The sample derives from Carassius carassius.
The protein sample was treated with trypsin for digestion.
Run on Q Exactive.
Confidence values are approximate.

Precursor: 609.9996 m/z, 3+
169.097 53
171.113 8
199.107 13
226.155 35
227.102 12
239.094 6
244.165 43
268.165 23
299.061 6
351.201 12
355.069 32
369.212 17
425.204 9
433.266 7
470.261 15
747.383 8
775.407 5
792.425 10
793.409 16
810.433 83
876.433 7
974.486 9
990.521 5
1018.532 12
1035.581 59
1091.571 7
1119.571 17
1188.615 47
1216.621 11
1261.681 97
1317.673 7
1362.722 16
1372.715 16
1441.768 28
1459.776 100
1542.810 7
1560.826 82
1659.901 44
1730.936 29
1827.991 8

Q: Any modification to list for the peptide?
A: No, none.

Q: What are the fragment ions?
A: 244.165 = y2 +PK, 470.261 = y4 +PE, 810.433 = y8, 1035.581 = y10 +PK, 1261.681 = y12 +PE, 1362.722 = y13 +T, 1459.776 = y14 +P, 1560.826 = y15 +T, 1659.901 = y16 +V, 1730.936 = y17 +A, 169.097 = b2 +PA, 268.165 = b3 +V, 369.212 = b4 +T, 793.409 = b8, 226.155 = y2-H2O, 792.425 = y8-H2O, 1441.768 = y14-H2O, 1542.810 = y15-H2O, 351.201 = b4-H2O, 1827.991 = p, 171.113 = int. AV, 199.107 = int. TP, 227.102 = int. PE, 425.204 = int. PTPE

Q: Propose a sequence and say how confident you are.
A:
1) PAVTPTPEPKPAATPEPK - 0.99

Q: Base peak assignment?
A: m/z 1459.776 is y14: the last 14 residues (PTPEPKPAATPEPK), charge 1+.

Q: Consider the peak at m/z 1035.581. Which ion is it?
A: m/z 1035.581 is identified as y10, representing the last 10 residues (PKPAATPEPK), charge 1+.

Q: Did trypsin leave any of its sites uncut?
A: No, none.

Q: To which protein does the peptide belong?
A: Uncharacterized protein LOC113116427 (LOC113116427, A0A6P6R3P4, Carassius auratus), residues 514 to 531; it is shared, with other genes numbering 1.